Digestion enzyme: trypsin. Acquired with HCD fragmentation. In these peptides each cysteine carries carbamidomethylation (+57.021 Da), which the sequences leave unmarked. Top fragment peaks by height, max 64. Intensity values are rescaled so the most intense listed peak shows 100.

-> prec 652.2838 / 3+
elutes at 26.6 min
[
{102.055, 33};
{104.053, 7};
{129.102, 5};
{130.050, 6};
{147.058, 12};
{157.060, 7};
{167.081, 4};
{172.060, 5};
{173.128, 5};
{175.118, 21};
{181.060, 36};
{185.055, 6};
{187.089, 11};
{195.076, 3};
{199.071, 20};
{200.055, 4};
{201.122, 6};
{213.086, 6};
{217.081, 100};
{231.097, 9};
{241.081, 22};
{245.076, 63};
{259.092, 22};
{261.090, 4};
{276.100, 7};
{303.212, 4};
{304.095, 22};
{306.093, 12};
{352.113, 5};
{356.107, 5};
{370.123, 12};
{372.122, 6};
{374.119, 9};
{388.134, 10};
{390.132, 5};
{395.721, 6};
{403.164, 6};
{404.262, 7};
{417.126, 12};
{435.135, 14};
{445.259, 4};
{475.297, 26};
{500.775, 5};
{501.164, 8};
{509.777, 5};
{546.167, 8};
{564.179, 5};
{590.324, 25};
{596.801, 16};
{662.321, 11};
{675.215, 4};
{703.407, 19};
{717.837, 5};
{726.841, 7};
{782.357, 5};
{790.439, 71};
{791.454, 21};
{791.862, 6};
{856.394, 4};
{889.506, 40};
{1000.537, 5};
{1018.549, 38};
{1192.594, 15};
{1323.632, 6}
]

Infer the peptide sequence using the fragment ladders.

The precursor at m/z 652.2838, charge 3+, has a neutral mass of 1953.830 Da.

y ions read from the C-terminal end; the starting point is water plus a proton (19.018):
y1 175.118: +156.100 = R
y2 303.212: +128.094 = K
y3 404.262: +101.050 = T
y4 475.297: +71.035 = A
y5 590.324: +115.027 = D
y6 703.407: +113.083 = L/I
y7 790.439: +87.032 = S
y8 889.506: +99.067 = V
y9 1018.549: +129.043 = E
Between the last y ion and the whole peptide (MH+): 936.29 = a gap, not read here

b ladder from the N-terminus, baseline proton = 1.007:
b? 417.126: +416.119 = a gap, not read here
b? 546.167: +129.041 = E
b? 675.215: +129.048 = E

Between the cleavages of b 675.215 and y 1018.549, by the precursor mass: 262.08 = possibly D + F, or D + M(+15.99), or M + M (order not shown)

Partial sequence: (416.119 Da)EE(262.08 Da)EVSLDATKR. I and L are not distinguished.

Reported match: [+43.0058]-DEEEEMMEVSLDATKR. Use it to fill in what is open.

416.119 Da is [+43.0058]-DEE, whose residues add up to 416.118.
262.08 Da is MM, whose residues add up to 262.081.
Whole peptide: calculated 1953.830 Da, measured 1953.830.

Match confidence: almost certain
Assigned peaks: 790.439 (y7); 889.506 (y8); 1018.549 (y9); 102.055 (imm(E)); 475.297 (y4); 590.324 (y5); 175.118 (y1); 703.407 (y6); 370.123 (int(EEE-H2O)); 417.126 (b3); 388.134 (int(EEE)); 546.167 (b4); 404.262 (y3); 104.053 (imm(M)); 372.122 (int(EEM-H2O)); 395.721 (y7++); 390.132 (int(EEM)); 509.777 (y9++); 500.775 (y9-H2O++); 1000.537 (y9-H2O); 675.215 (b5); 303.212 (y2); 445.259 (y8++)